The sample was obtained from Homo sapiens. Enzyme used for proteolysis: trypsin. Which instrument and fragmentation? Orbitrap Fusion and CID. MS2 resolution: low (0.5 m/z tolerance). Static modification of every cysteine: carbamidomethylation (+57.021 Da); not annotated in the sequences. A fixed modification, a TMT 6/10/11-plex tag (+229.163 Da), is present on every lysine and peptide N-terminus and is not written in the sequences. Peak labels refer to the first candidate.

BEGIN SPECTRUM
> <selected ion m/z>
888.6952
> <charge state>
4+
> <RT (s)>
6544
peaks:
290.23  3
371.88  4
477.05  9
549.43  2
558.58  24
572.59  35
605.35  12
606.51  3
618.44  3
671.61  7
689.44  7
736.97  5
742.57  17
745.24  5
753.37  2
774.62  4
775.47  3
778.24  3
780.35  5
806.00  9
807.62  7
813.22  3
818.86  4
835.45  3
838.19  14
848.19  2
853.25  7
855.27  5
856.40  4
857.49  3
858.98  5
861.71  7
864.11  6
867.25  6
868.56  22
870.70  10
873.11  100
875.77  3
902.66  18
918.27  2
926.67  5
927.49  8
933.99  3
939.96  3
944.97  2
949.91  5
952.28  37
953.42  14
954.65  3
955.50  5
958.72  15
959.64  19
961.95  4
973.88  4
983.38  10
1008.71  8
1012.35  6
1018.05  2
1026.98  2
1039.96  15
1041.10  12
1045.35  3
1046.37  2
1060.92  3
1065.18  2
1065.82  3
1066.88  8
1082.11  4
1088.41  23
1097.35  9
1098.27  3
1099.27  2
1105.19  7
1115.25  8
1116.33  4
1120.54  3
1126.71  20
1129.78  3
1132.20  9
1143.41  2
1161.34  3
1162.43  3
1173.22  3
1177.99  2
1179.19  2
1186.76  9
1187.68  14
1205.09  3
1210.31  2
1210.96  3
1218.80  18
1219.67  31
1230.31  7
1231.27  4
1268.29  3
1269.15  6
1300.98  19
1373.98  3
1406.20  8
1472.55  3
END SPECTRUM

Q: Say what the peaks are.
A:
- y2 +DR, 290.23
- y5 +SVE, 605.35
- y6 +H, 742.57
- y8 +PI, 952.28
- y8²⁺, 477.05
- y9²⁺ +Y, 558.58
- y20²⁺, 1205.09
- b3 +WTT, 618.44
- b4 +A, 689.44
- b6²⁺ +PK, 572.59
- b11²⁺, 838.19
- b12²⁺ +E, 902.66
- b18²⁺, 1300.98
- b20²⁺ +PI, 1406.20
- b21³⁺ +H, 983.38
- b24³⁺ or b15-H2O²⁺, 1088.41
- b6-NH3 or b25³⁺, 1126.71
- y5 iso1, 606.51
- y8 iso1, 953.42

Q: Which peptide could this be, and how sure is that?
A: WTTAPKPTM(+15.99)ADELYNQDYPIHSVEDR
Confidence: high
Other contenders: none

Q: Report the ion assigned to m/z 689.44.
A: That peak, m/z 689.44, is b4: the first 4 residues (WTTA), charge 1+.

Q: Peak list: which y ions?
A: y2, y5, y6, y8, y9 and y20.